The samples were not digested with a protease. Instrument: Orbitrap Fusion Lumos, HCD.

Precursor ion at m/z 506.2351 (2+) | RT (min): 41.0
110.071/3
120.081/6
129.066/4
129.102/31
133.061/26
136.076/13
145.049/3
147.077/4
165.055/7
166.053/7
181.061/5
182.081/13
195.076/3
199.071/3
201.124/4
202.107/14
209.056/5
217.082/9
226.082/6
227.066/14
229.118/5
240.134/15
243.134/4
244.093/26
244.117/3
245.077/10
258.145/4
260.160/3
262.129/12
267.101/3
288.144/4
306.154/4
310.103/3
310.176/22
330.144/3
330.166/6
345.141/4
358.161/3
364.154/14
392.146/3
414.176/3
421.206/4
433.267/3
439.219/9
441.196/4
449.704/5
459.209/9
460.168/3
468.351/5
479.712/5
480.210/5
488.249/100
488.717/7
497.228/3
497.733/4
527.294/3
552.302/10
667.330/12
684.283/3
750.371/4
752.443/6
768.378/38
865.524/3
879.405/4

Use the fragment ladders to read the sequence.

The precursor's neutral mass is 1010.456 Da, given m/z 506.2351 and charge 2+.

y ladder from the C-terminus, baseline water + proton = 19.018:
y1 182.081: +163.063 = Y
y2 310.176: +128.095 = K
y3 439.219: +129.043 = E
y4 552.302: +113.083 = L/I
y5 667.330: +115.028 = D
y6 768.378: +101.048 = T
What is left from the last y ion to MH+: 243.08 = possibly D + Q, or E + N, or G + W (order not shown)

b ladder from the N-terminus, baseline proton = 1.007:
b2 244.093: +243.086 = possibly D + Q, or E + N, or G + W (order not shown)
b3 345.141: +101.048 = T
b4 460.168: +115.027 = D

Reading, N- to C-terminus: <243.086>TDLEKY (unresolved stretches are given as masses). I and L are not distinguished.

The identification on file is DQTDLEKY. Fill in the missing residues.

- DQ: calculated 243.086, observed 243.086
Its calculated mass is 1010.456 Da, and the precursor gives 1010.456.

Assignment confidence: confident
Peak assignments: 136.076 -> immonium Y, 182.081 -> y1, 226.082 -> b2-H2O, 227.066 -> b2-NH3, 244.093 -> b2, 310.176 -> y2, 330.166 -> TDL internal, 345.141 -> b3, 358.161 -> DLE internal, 421.206 -> y3-H2O, 439.219 -> y3, 459.209 -> TDLE internal, 460.168 -> b4, 497.228 -> parent-H2O^2, 497.733 -> parent-H2O^2 M+1, 552.302 -> y4, 667.330 -> y5, 684.283 -> b6-H2O, 750.371 -> y6-H2O, 768.378 -> y6, 879.405 -> y7-NH3